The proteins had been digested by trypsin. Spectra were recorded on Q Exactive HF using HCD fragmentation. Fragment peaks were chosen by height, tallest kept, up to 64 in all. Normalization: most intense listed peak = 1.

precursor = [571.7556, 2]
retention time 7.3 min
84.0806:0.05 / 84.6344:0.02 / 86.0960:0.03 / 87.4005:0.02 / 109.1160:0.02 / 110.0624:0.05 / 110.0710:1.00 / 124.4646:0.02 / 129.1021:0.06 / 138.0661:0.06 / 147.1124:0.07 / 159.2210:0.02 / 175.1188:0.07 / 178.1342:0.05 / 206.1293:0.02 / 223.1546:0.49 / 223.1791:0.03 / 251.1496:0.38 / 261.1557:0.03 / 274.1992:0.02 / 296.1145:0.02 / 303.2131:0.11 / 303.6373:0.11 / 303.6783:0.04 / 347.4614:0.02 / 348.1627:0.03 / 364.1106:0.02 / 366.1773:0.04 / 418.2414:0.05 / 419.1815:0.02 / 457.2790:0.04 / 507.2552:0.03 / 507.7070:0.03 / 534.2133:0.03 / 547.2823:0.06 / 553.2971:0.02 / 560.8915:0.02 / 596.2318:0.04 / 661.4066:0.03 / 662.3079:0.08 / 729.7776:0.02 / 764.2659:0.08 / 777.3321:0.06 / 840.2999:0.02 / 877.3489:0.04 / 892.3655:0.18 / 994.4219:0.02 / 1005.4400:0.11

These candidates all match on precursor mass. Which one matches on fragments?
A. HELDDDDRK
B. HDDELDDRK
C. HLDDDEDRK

Answer: C, HLDDDEDRK. The counts of b and y ions that match are 5 for A, 5 for B and 12 for C.

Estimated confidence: almost certain
Labelled peaks: 84.08: immonium K-NH3, 86.10: immonium L/I, 110.07: immonium H, 129.10: y1-H2O, 147.11: y1, 223.15: a2, 251.15: b2, 303.21: y2, 348.16: b3-H2O, 366.18: b3, 418.24: y3, 547.28: y4, 596.23: b5, 662.31: y5, 777.33: y6, 840.30: b7, 892.37: y7, 1005.44: y8